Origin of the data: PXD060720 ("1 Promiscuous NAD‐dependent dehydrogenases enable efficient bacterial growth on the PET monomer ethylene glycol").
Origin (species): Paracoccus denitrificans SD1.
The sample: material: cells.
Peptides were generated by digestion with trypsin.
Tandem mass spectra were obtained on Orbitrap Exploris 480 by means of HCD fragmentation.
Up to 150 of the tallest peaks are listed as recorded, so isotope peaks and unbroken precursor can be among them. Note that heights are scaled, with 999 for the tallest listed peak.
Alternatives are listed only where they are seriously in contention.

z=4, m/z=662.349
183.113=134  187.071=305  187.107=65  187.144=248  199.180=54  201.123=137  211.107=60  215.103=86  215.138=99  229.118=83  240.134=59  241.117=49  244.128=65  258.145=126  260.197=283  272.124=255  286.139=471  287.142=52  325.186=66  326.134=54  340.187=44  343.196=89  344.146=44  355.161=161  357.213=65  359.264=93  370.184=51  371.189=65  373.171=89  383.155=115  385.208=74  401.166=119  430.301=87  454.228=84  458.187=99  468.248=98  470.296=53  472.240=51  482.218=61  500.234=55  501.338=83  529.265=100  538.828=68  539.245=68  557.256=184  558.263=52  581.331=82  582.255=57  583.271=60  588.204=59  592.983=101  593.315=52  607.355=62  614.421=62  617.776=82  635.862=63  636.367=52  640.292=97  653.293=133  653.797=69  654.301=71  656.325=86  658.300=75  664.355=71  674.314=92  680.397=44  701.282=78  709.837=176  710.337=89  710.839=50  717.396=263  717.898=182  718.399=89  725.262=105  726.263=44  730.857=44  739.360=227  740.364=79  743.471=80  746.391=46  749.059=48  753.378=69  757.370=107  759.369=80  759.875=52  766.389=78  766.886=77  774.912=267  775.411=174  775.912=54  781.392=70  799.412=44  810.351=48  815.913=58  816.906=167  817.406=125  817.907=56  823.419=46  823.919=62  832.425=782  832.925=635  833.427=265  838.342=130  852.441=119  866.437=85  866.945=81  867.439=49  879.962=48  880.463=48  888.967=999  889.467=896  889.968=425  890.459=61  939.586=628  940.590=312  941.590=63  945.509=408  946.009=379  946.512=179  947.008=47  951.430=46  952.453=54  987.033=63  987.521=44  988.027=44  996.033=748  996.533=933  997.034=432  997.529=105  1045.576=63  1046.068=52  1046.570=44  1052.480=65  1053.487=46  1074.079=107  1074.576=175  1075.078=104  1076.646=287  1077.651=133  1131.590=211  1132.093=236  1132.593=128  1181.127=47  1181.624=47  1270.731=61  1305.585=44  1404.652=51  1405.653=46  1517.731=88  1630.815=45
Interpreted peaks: y2 +LK = 260.197; y3 +V = 359.264; y4 +A = 430.301; y5 +A = 501.338; y6 +I = 614.421; y7 +E = 743.471; y9 +PV = 939.586; y9(2+) = 470.296; y10 +H = 1076.646; y10(2+) = 538.828; y11(2+) +H = 607.355; y12 +G = 1270.731; y12(2+) = 635.862; y13(2+) +Y = 717.396; y14(2+) +D = 774.912; y15(2+) +D = 832.425; y16(2+) +I = 888.967; y16(3+) = 592.983; y17(2+) +I = 945.509; y18(2+) +T = 996.033; y18(3+) = 664.355; y19(2+) +V = 1045.576; y20(2+) +G = 1074.079; y21(2+) +D = 1131.590; y22(2+) +V = 1181.127; b3 +VGE = 286.139; b4 +V = 385.208; b5 +D = 500.234; b6 +G = 557.256; b7 +V = 656.325; b8 +T = 757.370; b18(2+) = 952.453; y14-17(2+) = 766.389; y15-18(2+) = 823.419; y15-17(2+) = 823.919; y16-18(2+) = 879.962; y18-18(2+) = 987.033; y18-17(2+) = 987.521; b5-18 = 482.218; b6-18 = 539.245; b8-18 = 739.360; b9-18 = 852.441; a3 = 258.145; a4 = 357.213; a5 = 472.240; a6 = 529.265; internal VT-18 = 183.113; internal GE = 187.071; internal VD-28 = 187.107; internal TI-28 = 187.144; internal VT = 201.123; internal EV-18 = 211.107; internal VD = 215.103; internal TI = 215.138; internal EV = 229.118; internal VDG = 272.124; internal EVD-18 = 326.134; internal EVD = 344.146; internal VDGV = 371.189; internal DGVT = 373.171; internal GEVD = 401.166; internal PVEIAA = 581.331; b3 isotope = 287.142; b6 isotope = 558.263; y16(3+) isotope = 593.315; y12(2+) isotope = 636.367; y13(2+) isotope = 717.898; y13(2+) 2nd isotope = 718.399; b8-18 isotope = 740.364; y14-17(2+) isotope = 766.886; y14(2+) isotope = 775.411; y14(2+) 2nd isotope = 775.912; y15(2+) isotope = 832.925; y15(2+) 2nd isotope = 833.427; y16-18(2+) isotope = 880.463; y16(2+) isotope = 889.467; y16(2+) 2nd isotope = 889.968; y9 isotope = 940.590; y9 2nd isotope = 941.590; y17(2+) isotope = 946.009; y17(2+) 2nd isotope = 946.512; y17(2+) 3rd isotope = 947.008; y18-17(2+) isotope = 988.027; y18(2+) isotope = 996.533; y18(2+) 2nd isotope = 997.034; y18(2+) 3rd isotope = 997.529; y20(2+) isotope = 1074.576; y20(2+) 2nd isotope = 1075.078; y10 isotope = 1077.651; y21(2+) isotope = 1132.093; y21(2+) 2nd isotope = 1132.593; y22(2+) isotope = 1181.624
Proposed peptide: VGEVDGVTIIDDYGHHPVEIAAVLK
Conf.: secure
Could also be: none close
Mods: none; Formula: C119H188N30O38; Backbone bonds with an ion: 20 of 24; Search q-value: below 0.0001; Protein match: UDP-N-acetylmuramate--L-alanine ligase (murC, A1BAL4); Measured neutral mass: 2645.367 Da